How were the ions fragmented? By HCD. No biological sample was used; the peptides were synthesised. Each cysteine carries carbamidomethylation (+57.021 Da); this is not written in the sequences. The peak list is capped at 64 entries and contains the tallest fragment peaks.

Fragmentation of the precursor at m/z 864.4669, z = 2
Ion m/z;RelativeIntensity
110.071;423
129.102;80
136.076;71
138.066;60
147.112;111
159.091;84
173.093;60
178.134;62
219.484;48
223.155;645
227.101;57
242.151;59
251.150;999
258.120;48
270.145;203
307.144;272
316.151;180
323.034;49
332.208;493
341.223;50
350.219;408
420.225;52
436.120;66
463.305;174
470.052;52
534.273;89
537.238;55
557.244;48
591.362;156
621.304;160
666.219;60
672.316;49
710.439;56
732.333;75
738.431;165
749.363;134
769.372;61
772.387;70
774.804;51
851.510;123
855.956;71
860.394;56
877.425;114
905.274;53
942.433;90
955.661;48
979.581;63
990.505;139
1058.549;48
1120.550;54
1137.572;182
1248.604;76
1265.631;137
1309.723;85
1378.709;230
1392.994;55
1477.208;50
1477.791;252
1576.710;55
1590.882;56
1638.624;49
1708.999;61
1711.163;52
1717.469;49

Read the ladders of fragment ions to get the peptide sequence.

Precursor m/z 864.4669, charge 2+, neutral mass 1726.919 Da.

We read the y series from the C-terminus, starting from water plus a proton (19.018):
y1 147.112: +128.094 = K
y2 307.144: +160.032 = C(+57.02)
y3 420.225: +113.081 = L/I
y4 534.273: +114.048 = N
y5 621.304: +87.031 = S
y6 749.363: +128.059 = Q
y7 877.425: +128.062 = Q
y8 990.505: +113.080 = L/I
y9 1137.572: +147.067 = F
y10 1265.631: +128.059 = Q
y11 1378.709: +113.078 = L/I
y12 1477.791: +99.082 = V
y13 1590.882: +113.091 = L/I
From the end of the y ladder to the whole peptide (MH+): 137.04 = H

The b series is read from the N-terminus and starts from a proton (1.007):
b2 251.150: +250.143 = tentatively H + L/I, order unknown
b3 350.219: +99.069 = V
b4 463.305: +113.086 = L/I
b5 591.362: +128.057 = Q
b6 738.431: +147.069 = F
b7 851.510: +113.079 = L/I
b8 979.581: +128.071 = Q

HLVLQFLQQSNLCK matches; calculated mass 1726.919 Da. The ladders do not distinguish L from I.

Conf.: very high, 99%
Peak annotations: 147.112 (y1), 307.144 (y2), 420.225 (y3), 534.273 (y4), 621.304 (y5), 749.363 (y6), 877.425 (y7), 990.505 (y8), 1137.572 (y9), 1265.631 (y10), 1378.709 (y11), 1477.791 (y12), 1590.882 (y13), 251.150 (b2), 350.219 (b3), 463.305 (b4), 591.362 (b5), 738.431 (b6), 851.510 (b7), 979.581 (b8), 129.102 (y1-H2O), 732.333 (y6-NH3), 860.394 (y7-NH3), 1120.550 (y9-NH3), 1248.604 (y10-NH3), 332.208 (b3-H2O), 223.155 (a2), 710.439 (a6), 855.956 (p-NH3 2+), 242.151 (internal LQ), 110.071 (imm H)